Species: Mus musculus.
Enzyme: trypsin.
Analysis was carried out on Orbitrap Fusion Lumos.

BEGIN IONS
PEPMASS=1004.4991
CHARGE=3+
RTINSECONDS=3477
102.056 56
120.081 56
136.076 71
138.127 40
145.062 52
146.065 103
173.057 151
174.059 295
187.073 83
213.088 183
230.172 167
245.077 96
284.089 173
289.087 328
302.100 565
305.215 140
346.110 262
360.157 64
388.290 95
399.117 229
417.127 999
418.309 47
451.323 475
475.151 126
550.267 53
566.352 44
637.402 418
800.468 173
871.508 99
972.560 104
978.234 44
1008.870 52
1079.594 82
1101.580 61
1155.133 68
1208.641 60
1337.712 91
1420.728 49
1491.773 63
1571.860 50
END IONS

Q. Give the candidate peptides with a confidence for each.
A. (+42.01)-MDGEDIPDFSSLK(+304.21)EETAYWK(+304.21) (0.99)

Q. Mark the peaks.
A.
- y(1), 451.32
- y(2), 637.40
- y(3), 800.47
- y(4), 871.51
- y(5), 972.56
- y(6), 1101.58
- y(14)(2+), 1155.13
- b(1), 174.06
- b(2), 289.09
- b(3), 346.11
- b(4), 475.15
- a(1), 146.07
- internal DG-CO, 145.06
- internal DG, 173.06
- internal GE, 187.07
- internal PD, 213.09
- internal ED, 245.08
- internal DGE-H2O, 284.09
- internal DGE, 302.10
- internal PDF, 360.16
- internal DGED, 417.13
- imm(E), 102.06
- imm(F), 120.08
- imm(Y), 136.08
- intact tag, 305.22

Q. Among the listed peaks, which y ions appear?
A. y1, y2, y3, y4, y5, y6 and y14.

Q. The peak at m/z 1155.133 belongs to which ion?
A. The peak at m/z 1155.133 belongs to y(14)(2+), i.e. the last 14 residues (PDFSSLKEETAYWK), charge 2+.